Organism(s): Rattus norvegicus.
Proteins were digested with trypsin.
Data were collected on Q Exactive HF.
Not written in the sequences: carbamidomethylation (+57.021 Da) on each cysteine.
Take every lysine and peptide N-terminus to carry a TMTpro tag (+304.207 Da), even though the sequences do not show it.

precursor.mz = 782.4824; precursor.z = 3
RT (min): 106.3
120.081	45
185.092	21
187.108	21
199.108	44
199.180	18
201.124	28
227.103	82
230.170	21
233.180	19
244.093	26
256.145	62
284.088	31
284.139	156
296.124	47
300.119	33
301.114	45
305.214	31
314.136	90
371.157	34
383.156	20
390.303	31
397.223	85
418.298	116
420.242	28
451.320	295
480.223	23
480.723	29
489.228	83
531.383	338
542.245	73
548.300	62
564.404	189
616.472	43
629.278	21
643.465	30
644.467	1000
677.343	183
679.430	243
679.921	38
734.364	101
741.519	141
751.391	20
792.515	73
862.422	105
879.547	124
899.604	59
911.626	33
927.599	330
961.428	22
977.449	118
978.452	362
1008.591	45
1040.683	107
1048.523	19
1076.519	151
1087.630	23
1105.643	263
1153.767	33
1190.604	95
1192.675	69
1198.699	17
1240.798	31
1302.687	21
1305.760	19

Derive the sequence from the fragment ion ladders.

The precursor ion (m/z 782.4824, charge 3+) has a neutral mass of 2344.425 Da.

y series, C-terminal residue first, counted from water plus a proton (19.018):
y1 451.320: +432.302 = K(+304.21)
y2 564.404: +113.084 = L/I
y3 679.430: +115.026 = D
y4 792.515: +113.085 = L/I
y5 879.547: +87.032 = S
y6 1008.591: +129.044 = E
y7 1105.643: +97.052 = P
y8 1192.675: +87.032 = S
y9 1305.760: +113.085 = L/I
Interval from the last y ion to the full peptide (MH+): 1039.67 = an unassigned stretch

Beginning at a proton (1.007), read the b ions from the N-terminus:
b1 418.298: +417.291 = L/I with the terminal +304.21
b2 531.383: +113.085 = L/I
b3 644.467: +113.084 = L/I
b4 741.519: +97.052 = P
b5 927.599: +186.080 = W
b6 1040.683: +113.084 = L/I
b7 1153.767: +113.084 = L/I
b8 1240.798: +87.031 = S

The peptide in the match is ILIPWLLSPESLDIK, at 2344.427 Da by calculation. The mass differences alone cannot distinguish L from I.

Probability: 0.99
What each peak is:
ion	m/z
b3	644.467
b2	531.383
b5	927.599
y1	451.320
y7	1105.643
y3	679.430
y2	564.404
int(PW)	284.139
b4	741.519
y5	879.547
b1	418.298
b6	1040.683
int(SPE)	314.136
int(IPW)	397.223
int(PE)	227.103
y4	792.515
int(PESLD)	542.245
y8	1192.675
int(PW-CO)	256.145
a5	899.604
int(SPE-H2O)	296.124
y6	1008.591
int(PE-CO)	199.108
a3	616.472
b7	1153.767
b8	1240.798
intact tag	305.214
a1	390.303
int(LS)	201.124
y7-H2O	1087.630
int(SP)	185.092
y9	1305.760